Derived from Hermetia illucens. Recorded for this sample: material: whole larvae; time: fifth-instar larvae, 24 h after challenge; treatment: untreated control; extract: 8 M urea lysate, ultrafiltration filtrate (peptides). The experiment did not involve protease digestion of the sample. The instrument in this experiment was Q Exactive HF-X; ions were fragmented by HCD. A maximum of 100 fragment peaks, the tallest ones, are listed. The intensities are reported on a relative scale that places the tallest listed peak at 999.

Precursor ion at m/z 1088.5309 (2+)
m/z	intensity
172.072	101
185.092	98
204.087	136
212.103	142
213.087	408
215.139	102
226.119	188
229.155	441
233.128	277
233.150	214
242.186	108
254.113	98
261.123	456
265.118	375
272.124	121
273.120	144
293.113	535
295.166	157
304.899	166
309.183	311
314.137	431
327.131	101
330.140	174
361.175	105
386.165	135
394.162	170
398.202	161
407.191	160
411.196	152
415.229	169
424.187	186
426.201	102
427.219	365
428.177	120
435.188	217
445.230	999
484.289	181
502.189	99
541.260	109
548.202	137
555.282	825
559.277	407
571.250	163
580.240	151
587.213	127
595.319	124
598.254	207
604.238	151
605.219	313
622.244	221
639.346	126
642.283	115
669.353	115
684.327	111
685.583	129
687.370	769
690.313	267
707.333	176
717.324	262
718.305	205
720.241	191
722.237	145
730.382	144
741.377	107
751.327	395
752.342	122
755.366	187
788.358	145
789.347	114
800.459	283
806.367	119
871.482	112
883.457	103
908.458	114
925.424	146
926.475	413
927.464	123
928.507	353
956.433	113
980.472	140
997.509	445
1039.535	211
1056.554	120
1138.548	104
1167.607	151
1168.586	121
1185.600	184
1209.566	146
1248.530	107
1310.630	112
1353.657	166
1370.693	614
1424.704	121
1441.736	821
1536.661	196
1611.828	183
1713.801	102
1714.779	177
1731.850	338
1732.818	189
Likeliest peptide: YETGNGIAGQEQGALKNPDTL - 99%
Chemical formula: C92H146N26O35
Monoisotopic mass: 2175.0444 Da
Share of listed intensity explained: 54%
Cleavages seen: 15 of 20
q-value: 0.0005
Organism: Hermetia illucens
Fragment annotation:
m/z 445.230: y4+
m/z 1441.736: y14+
m/z 687.370: y6+
m/z 1370.693: y13+
m/z 293.113: b2+
m/z 314.137: int. PDT
m/z 213.087: int. PD
m/z 559.277: y5+
m/z 265.118: a2+
m/z 427.219: y4-H2O+
m/z 928.507: y9+
m/z 1731.850: b17+
m/z 605.219: b6-NH3+
m/z 800.459: y7+
m/z 717.324: b7-H2O+
m/z 622.244: b6+
m/z 233.150: y2+
m/z 1039.535: y10-NH3+
m/z 718.305: b7-NH3+
m/z 1185.600: y11+
m/z 1611.828: y16+
m/z 1714.779: b17-NH3+
m/z 330.140: int. TGNG
m/z 394.162: b3+
m/z 1353.657: y13-NH3+
m/z 604.238: b6-H2O+
m/z 1167.607: y11-H2O+
m/z 788.358: b8-H2O+
m/z 273.120: int. TGN
m/z 212.103: int. NP
m/z 548.202: b5-NH3+
m/z 386.165: int. QEQ
m/z 1424.704: y14-NH3+
m/z 1168.586: y11-NH3+
m/z 428.177: int. NPDT
m/z 1056.554: y10+
m/z 806.367: b8+
m/z 669.353: y6-H2O+
m/z 789.347: b8-NH3+
m/z 871.482: y8+
m/z 541.260: y5-H2O+
m/z 242.186: int. LK
m/z 1248.530: b12+
m/z 215.139: y2-H2O+
m/z 1713.801: b17-H2O+
m/z 327.131: int. NPD
m/z 172.072: int. GN
m/z 185.092: int. PD-CO